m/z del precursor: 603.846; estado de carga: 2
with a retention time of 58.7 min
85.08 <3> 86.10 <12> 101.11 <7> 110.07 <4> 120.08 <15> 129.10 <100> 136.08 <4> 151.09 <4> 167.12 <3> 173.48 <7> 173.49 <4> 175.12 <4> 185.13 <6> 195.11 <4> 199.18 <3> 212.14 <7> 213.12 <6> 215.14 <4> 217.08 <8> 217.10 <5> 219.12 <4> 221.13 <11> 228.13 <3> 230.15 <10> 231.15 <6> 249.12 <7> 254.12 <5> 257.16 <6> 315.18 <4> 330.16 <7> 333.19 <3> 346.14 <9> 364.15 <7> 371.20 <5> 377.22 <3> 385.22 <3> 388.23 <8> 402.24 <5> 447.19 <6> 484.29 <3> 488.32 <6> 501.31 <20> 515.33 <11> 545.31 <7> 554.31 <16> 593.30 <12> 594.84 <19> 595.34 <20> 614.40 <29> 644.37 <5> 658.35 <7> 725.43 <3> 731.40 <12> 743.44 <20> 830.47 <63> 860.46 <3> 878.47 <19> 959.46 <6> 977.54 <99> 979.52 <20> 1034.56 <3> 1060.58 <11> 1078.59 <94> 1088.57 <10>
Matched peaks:
- y3 +NRV, 388.23
- y4 +L, 501.31
- y5 +I, 614.40
- y6 +E, 743.44
- y7 +S, 830.47
- y8 +F, 977.54
- y9 +T, 1078.59
- b2 +KT, 230.15
- b3 +F, 377.22
- b9 2+, 545.31
- y2-NH3, 257.16
- y3-NH3, 371.20
- y4-NH3, 484.29
- y6-H2O, 725.43
- y9-H2O, 1060.58
- b2-H2O, 212.14
- b2-NH3, 213.12
- a1, 101.11
- p-H2O 2+, 594.84
- p-NH3 2+, 595.34
- int. SE, 217.08
- int. TF-CO, 221.13
- int. LN, 228.13
- int. TF, 249.12
- int. SEI, 330.16
- int. FSE-H2O, 346.14
- int. FSE, 364.15
- imm L/I, 86.10
- imm F, 120.08
First choice: KTFSEILNRV
How sure: confident
Next best: none found
Modified residues: none | Theoretical neutral mass: 1205.6768 Da | Explained intensity: 62% | Bond coverage: 8 of 9 | Protein match: Cytoplasmic dynein 1 heavy chain 1 (DYNC1H1, Q14204) | Location: 872-881 | Taxon: Homo sapiens

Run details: Taxonomy: Homo sapiens. Conditions of this sample: run type: fraction series; strain: SK-N-MC expressing HLA-A*02:01; material: cells; health: Ewing sarcoma; treatment: interferon gamma; dose: 100 IU/mL; time: 24 h; extract: HLA class I peptides (bb7.2 immunoprecipitation); fraction: 2. Which protease was used? None; the peptides were measured undigested. These are HCD spectra acquired on Orbitrap Fusion.